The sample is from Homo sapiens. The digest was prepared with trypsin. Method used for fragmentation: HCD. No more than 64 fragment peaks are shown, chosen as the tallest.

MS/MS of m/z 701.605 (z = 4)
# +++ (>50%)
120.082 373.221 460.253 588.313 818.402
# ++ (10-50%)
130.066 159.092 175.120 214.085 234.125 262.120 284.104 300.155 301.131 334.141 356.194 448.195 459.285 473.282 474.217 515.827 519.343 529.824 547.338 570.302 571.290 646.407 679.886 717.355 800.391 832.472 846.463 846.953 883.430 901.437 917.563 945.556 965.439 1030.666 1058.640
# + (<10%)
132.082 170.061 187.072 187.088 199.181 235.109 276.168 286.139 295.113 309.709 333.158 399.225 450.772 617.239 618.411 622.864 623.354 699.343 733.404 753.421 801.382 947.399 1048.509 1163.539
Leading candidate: RKYVVGELIWNFADFM(+15.99)TEQSPTR (99%)
Modifications: oxidation on M16
Elemental formula: C127H191N33O37S
Calculated mass: 2802.3799 Da
From protein: Beta-glucuronidase (GUSB, P08236)
Position in protein: 578-600
Precursor neutral mass: 2802.391 Da
Assignments: 175.12 = y_1; 276.17 = y_2; 373.22 = y_3; 460.25 = y_4; 588.31 = y_5; 717.36 = y_6; 818.40 = y_7; 965.44 = y_8; 547.34 = b_4; 646.41 = b_5; 832.47 = b_7; 945.56 = b_8; 473.28 = b_8^2; 1058.64 = b_9; 529.82 = b_9^2; 622.86 = b_10^2; 679.89 = b_11^2; 753.42 = b_12^2; 356.19 = y_3-NH3; 570.30 = y_5-H2O; 571.29 = y_5-NH3; 699.34 = y_6-H2O; 800.39 = y_7-H2O; 801.38 = y_7-NH3; 901.44 = y_8-CH4SO; 474.22 = y_8-H2O^2; 1048.51 = y_9-CH4SO; 1163.54 = y_10-CH4SO; 519.34 = a_4; 618.41 = a_5; 917.56 = a_8; 187.07 = GE internal; 234.13 = NF-CO internal; 262.12 = NF internal; 286.14 = VGE internal; 295.11 = FM(+15.99) internal; 300.16 = GEL internal; 301.13 = WN internal; 333.16 = NFA internal; 334.14 = FAD internal; 399.23 = VGEL internal; 120.08 = F immonium; 159.09 = W immonium